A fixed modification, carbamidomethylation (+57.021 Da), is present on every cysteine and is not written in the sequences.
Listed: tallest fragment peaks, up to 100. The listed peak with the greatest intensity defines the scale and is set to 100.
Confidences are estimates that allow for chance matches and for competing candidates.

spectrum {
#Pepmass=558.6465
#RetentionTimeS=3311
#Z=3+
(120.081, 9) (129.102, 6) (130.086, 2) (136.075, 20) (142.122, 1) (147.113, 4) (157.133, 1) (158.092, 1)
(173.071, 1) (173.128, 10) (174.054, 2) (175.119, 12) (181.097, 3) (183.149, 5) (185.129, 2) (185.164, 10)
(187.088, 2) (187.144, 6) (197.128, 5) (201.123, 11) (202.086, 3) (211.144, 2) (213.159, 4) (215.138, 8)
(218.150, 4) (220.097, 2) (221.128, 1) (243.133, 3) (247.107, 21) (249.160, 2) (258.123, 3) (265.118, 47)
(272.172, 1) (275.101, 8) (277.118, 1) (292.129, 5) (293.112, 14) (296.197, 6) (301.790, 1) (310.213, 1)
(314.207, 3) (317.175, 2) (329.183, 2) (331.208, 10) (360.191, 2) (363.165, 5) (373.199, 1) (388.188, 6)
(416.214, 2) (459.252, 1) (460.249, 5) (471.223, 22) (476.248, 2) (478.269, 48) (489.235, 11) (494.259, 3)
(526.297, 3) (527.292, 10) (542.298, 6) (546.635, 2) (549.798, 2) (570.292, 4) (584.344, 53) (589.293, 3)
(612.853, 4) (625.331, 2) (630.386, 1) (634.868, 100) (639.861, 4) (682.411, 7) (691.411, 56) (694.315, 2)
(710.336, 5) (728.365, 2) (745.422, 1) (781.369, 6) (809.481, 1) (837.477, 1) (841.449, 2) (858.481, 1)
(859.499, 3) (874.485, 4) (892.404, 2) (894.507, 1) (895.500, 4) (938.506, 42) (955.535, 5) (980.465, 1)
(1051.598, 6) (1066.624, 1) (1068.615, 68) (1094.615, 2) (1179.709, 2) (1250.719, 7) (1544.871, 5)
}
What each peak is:
y11^2	634.868
y9	1068.615
y12^2	691.411
y10^2	584.344
y8^2	478.269
a2	265.118
y8-NH3	938.506
Y immonium	136.075
b2	293.112
y1	175.119
int TV	201.123
b4-H2O	489.235
y3	331.208
int TV-CO	173.128
int VI-CO	185.164
int LT	215.138
b2-H2O	275.101
y11-H2O	1250.719
y12-H2O^2	682.411
int LTV-H2O	296.197
y9-NH3	1051.598
b3-H2O	388.188
int LT-CO	187.144
y4	460.249
y13	1544.871
y8	955.535
int IP-CO	183.149
int LT-H2O	197.128
int VI	213.159
y9-NH3^2	526.297
y5	589.293
int LTV	314.207
y7-NH3	841.449
int IP	211.144
int PLREE	625.331
y6-NH3	728.365
y1-NH3	158.092
int VIP	310.213
y7	858.481
y6^2	373.199
Top hit: EYLTVIPLREEGVR, 99%
Modified residues: none; Elemental formula: C75H124N20O23; Calculated mass: 1672.9148 Da; Intensity explained: 76%; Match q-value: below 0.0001; Protein's organism: Sordaria macrospora; Neutral mass: 1672.918 Da; Order not fixed by the main ion series: G12-V13

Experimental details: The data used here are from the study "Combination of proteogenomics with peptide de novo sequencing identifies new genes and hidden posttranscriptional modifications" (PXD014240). The sample derives from Sordaria macrospora. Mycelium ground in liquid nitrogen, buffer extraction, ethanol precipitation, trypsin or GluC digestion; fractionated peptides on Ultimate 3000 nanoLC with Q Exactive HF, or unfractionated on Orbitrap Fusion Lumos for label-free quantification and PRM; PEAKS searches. Experimental condition: strain: R19027 (wild type); genotype: wild type; genome: PRJNA391581; material: mycelium; time: 7 days; medium: BMM liquid medium; method: trypsin digestion, pH 8. Proteolytic enzyme: trypsin.